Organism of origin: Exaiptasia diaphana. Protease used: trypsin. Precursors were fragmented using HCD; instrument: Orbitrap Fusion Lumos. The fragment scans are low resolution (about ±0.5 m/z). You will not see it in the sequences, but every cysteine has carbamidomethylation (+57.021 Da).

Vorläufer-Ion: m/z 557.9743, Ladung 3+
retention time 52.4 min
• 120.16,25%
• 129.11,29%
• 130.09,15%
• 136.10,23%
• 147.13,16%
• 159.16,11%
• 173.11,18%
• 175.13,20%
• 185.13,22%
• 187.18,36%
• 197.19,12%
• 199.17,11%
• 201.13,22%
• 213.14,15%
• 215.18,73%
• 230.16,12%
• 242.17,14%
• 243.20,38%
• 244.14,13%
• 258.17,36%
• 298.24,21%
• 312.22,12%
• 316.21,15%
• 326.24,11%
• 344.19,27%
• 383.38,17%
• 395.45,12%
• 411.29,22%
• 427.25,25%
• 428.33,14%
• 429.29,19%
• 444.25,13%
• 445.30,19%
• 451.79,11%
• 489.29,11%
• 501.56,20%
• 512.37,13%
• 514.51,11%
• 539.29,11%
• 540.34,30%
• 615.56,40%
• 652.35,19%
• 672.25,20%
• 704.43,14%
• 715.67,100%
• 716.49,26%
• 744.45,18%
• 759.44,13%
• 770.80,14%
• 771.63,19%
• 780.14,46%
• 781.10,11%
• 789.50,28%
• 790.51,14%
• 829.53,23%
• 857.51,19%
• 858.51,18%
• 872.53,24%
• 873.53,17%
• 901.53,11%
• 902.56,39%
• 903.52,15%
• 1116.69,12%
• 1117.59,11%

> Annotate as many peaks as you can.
{"175.13": "y1 +R", "489.29": "y4 +KGE", "652.35": "y5 +Y", "789.50": "y6 +H", "395.45": "y6^2+", "902.56": "y7 +L", "451.79": "y7^2+", "501.56": "y8^2+ +V", "1116.69": "y9 +D", "615.56": "y10^2+ +L", "672.25": "y11^2+ +L", "715.67": "y12^2+ +S", "780.14": "y13^2+ +E", "243.20": "b2 +IE", "344.19": "y3-NH3", "312.22": "b3-H2O", "215.18": "a2", "136.10": "Imm-Y", "790.51": "y6 iso1", "903.52": "y7 iso1"}

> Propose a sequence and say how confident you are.
- IESLLDVLHYKGER, probability 99%